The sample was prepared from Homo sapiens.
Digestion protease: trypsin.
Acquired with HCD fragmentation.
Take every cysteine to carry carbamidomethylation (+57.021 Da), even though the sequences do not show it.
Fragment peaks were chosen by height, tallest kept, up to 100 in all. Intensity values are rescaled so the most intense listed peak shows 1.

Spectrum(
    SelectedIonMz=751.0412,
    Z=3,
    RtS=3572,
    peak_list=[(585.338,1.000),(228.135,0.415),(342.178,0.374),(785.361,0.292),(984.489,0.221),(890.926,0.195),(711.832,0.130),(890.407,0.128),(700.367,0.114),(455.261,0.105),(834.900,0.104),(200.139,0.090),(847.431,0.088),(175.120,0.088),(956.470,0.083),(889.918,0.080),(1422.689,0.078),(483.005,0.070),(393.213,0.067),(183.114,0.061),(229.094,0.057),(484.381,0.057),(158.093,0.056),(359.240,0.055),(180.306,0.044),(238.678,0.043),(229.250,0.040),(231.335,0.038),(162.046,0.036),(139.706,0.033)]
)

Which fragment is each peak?
175.120 [y1+]; 359.240 [y3+]; 585.338 [y5+]; 700.367 [y6+]; 847.431 [y7+]; 984.489 [y8+]; 711.832 [y12++]; 785.361 [y13++]; 834.900 [y14++]; 228.135 [b2+]; 342.178 [b3+]; 455.261 [b4+]; 158.093 [y1-NH3+]; 889.918 [y15-H2O++]; 890.407 [y15-NH3++]; 200.139 [a2+]; 229.094 [NN internal]

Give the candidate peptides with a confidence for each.
1. INNIQVFGYSMHFDPEAIR | 0.99

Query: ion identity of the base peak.
At m/z 585.338 the ion is y5+, which denotes the last 5 residues (PEAIR), charge 1+.

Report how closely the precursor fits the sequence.
That is an error of +5.6 ppm, since the calculated m/z is 751.0370.

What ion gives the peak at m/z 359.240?
The signal at m/z 359.240 is annotated y3+: the last 3 residues (AIR), charge 1+.

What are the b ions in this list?
b2, b3 and b4.